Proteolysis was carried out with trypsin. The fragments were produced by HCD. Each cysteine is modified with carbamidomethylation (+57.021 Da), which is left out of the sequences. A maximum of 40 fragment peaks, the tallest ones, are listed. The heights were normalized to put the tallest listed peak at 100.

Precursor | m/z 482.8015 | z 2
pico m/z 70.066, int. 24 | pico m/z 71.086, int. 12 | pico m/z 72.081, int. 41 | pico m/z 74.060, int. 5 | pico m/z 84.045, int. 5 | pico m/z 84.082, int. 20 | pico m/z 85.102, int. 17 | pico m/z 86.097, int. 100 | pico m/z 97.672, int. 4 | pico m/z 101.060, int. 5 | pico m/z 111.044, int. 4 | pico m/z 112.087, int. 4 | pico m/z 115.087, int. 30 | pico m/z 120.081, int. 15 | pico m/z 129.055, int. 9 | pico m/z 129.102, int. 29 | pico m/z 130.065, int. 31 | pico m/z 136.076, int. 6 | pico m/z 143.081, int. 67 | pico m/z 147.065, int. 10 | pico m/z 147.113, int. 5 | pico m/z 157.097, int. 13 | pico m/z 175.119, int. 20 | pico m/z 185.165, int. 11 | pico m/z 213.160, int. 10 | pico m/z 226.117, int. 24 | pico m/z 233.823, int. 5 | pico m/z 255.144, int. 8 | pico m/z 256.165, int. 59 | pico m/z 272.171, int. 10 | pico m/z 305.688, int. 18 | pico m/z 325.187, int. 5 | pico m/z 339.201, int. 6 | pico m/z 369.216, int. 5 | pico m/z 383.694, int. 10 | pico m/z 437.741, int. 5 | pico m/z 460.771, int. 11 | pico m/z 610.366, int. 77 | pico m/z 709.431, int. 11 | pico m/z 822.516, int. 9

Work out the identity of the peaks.
y1 +R at 175.119, y2 +P at 272.171, y5 +PQI at 610.366, y5^2+ at 305.688, y6 +V at 709.431, y7 +L at 822.516, b1 +[Carbamyl]-V at 143.081, b2 +L at 256.165, y2-NH3 at 255.144, a1 at 115.087, int(LV-CO) at 185.165, int(LV) at 213.160, int(PQ) at 226.117, int(VPQ) at 325.187, int(PQI) at 339.201, P immonium at 70.066, V immonium at 72.081, Q-NH3 immonium at 84.045, L/I immonium at 86.097, R-NH3 immonium at 112.087

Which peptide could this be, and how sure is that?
{"[Carbamyl]-VLVPQIPR": 0.98}

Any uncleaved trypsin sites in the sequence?
Zero missed sites.

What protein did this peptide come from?
Alpha-1,6-mannosyl-glycoprotein 2-beta-N-acetylglucosaminyltransferase (MGAT2, Q10469), residues 364 to 371.

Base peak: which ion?
m/z 86.097 is due to L/I immonium, that is, the immonium ion of leucine or isoleucine.